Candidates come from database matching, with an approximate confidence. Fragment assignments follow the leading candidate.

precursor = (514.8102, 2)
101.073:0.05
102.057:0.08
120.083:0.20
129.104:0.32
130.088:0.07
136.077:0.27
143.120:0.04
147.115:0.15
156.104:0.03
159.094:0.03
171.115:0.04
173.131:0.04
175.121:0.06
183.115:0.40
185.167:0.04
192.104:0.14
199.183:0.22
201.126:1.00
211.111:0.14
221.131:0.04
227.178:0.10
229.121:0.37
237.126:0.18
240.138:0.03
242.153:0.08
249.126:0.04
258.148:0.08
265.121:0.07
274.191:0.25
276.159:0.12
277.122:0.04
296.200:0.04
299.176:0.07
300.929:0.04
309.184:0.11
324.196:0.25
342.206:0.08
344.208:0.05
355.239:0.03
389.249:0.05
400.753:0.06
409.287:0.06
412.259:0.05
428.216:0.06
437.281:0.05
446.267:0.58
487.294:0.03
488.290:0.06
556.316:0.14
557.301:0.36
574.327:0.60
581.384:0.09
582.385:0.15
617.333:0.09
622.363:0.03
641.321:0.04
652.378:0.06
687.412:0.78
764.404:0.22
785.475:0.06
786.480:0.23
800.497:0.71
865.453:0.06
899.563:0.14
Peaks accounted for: imm(Q) 101.073 | a1 102.057 | y1-H2O 129.104 | y1-NH3 130.088 | internal GL-CO 143.120 | y1 147.115 | internal GL 171.115 | internal LL-CO 199.183 | a2 201.126 | b2-H2O 211.111 | internal LL 227.178 | b2 229.121 | internal LQ 242.153 | y2-H2O 258.148 | y2 276.159 | internal LQG 299.176 | b3-H2O 324.196 | b3 342.206 | y6²⁺ 344.208 | internal LLQ 355.239 | y7²⁺ 400.753 | internal LLQG 412.259 | internal QGLE 428.216 | b4-H2O 437.281 | y4 446.267 | y5-H2O 556.316 | y5-NH3 557.301 | y5 574.327 | b6-H2O 622.363 | y6 687.412 | y7 800.497 | y8 899.563
Likeliest peptide: EVLLQGLEK [secure, 99%]
Modified residues: none
Chemical formula: C46H81N11O15
Theoretical neutral mass: 1027.5914 Da
Precursor mass error: +14.1 ppm
Intensity explained: 68%
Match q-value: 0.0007
Order not fixed by the main ion series: G6-L7
Further peaks fit a co-eluting peptide: YTFEVDVR/2 at m/z 514.76, with y1 175.121 | b2 265.121 | y2 274.191 | y4 488.290 | y5 617.333 | y6 764.404 | y7 865.453

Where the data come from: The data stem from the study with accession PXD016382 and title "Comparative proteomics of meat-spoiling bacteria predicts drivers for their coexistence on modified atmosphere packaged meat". The sample: material: bacterial cells; medium: meat simulation medium; time: exponential growth phase. Proteins were digested with trypsin. Instrument and fragmentation method: Q Exactive HF-X, HCD.